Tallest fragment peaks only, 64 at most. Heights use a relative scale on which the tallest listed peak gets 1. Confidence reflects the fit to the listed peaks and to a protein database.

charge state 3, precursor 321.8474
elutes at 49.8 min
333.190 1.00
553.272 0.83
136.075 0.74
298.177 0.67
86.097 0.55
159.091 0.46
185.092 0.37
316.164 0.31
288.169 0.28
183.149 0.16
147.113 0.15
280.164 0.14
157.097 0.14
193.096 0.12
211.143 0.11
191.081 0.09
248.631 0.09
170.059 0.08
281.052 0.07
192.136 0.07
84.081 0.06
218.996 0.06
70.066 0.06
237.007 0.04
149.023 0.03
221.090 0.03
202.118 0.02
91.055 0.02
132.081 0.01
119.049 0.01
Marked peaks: y1 at 147.113 | y2 at 333.190 | y3 2+ at 248.631 | y4 at 553.272 | b2 at 185.092 | b3 at 298.177 | y2-NH3 at 316.164 | b3-H2O at 280.164 | a2 at 157.097 | int PI-CO at 183.149 | int GY-CO at 193.096 | int PI at 211.143 | int GY at 221.090 | imm. P at 70.066 | imm. K-NH3 at 84.081 | imm. L/I at 86.097 | imm. Y at 136.075 | imm. W at 159.091
ID: SPILGYWK (confident)
PTMs: none
Formula: C48H70N10O11
Calculated monoisotopic mass: 962.5226 Da
Intensity explained: 88%
Backbone bonds with an ion: 6 of 7
From protein: Glutathione S-transferase class-mu 26 kDa isozyme (P08515)
Taxon: Schistosoma japonicum

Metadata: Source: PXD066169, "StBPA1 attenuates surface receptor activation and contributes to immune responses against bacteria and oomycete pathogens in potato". Source organism: Solanum tuberosum. The sample: material: recombinant protein (GST-StBPA) in vitro kinase reaction; treatment: MBP-StBAK1 kinase domain. Protease used: trypsin. Run on Q Exactive.